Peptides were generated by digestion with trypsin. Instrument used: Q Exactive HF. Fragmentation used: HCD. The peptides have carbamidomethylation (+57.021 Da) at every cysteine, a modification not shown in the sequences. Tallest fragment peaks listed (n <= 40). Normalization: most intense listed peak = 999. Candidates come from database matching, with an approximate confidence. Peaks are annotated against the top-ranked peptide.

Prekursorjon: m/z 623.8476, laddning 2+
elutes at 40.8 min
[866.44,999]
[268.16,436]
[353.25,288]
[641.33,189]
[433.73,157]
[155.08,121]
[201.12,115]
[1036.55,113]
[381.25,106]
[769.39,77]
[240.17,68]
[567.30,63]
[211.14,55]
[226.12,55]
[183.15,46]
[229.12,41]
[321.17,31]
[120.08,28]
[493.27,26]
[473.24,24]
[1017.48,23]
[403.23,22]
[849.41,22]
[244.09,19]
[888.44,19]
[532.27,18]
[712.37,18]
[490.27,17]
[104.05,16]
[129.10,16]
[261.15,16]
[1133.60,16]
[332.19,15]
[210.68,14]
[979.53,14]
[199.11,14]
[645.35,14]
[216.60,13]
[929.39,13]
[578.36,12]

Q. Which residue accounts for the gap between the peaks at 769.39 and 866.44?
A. The residue mass of proline (P) is 97.05, which matches the gap of 97.05.

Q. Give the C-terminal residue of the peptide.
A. R (arginine).

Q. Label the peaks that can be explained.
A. 473.24 -> y5, 641.33 -> y7, 321.17 -> y7^2, 712.37 -> y8, 769.39 -> y9, 866.44 -> y10, 433.73 -> y10^2, 979.53 -> y11, 490.27 -> y11^2, 1036.55 -> y12, 1133.60 -> y13, 567.30 -> y13^2, 211.14 -> b2, 268.16 -> b3, 381.25 -> b4, 849.41 -> y10-NH3, 183.15 -> a2, 240.17 -> a3, 353.25 -> a4, 155.08 -> int(PG), 226.12 -> int(PGA), 493.27 -> int(PGLPGA)

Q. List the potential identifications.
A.
  LPGLPGAPAGPSGR 0.99

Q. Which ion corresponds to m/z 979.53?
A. The signal at m/z 979.53 corresponds to y11, namely the last 11 residues (LPGAPAGPSGR), charge 1+.

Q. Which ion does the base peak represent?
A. m/z 866.44, ion y10, the last 10 residues (PGAPAGPSGR), charge 1+.